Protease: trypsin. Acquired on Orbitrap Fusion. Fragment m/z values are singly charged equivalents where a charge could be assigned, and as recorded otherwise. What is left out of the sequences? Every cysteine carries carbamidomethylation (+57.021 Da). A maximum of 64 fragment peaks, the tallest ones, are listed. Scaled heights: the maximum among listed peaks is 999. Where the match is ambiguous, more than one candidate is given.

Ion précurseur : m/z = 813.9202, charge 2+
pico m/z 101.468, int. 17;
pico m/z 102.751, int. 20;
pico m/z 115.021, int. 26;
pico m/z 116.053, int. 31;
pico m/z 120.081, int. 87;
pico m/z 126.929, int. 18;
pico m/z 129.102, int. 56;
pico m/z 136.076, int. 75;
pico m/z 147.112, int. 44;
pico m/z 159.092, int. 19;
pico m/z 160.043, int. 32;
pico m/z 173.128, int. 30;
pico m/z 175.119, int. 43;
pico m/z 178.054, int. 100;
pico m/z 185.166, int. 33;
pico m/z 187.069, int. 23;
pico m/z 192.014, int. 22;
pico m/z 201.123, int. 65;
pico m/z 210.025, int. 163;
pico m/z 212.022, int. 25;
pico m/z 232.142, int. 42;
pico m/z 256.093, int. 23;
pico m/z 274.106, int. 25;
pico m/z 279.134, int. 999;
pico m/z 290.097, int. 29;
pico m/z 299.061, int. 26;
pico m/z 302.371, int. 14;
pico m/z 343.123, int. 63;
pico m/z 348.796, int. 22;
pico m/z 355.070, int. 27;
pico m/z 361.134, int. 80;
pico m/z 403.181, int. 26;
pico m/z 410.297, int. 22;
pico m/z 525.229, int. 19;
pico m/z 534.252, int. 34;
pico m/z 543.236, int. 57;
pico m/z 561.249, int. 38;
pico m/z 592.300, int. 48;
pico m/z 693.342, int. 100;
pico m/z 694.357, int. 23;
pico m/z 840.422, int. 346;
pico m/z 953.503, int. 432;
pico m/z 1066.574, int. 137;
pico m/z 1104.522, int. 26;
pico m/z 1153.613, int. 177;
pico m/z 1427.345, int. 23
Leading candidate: LSSDASIIFTSSSVGR
Certainty: 0.99
Alternatives: none
PTMs: none | Chemical formula: C69H115N19O26 | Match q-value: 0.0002
Peak labels:
120.081,immonium F
173.128,a2+
175.119,y1+
187.069,internal DA
201.123,b2+
232.142,y2+
290.097,internal SSD
361.134,internal SSDA
403.181,b4+
543.236,b6-H2O+
561.249,b6+
592.300,y6+
693.342,y7+
840.422,y8+
953.503,y9+
1066.574,y10+
1153.613,y11+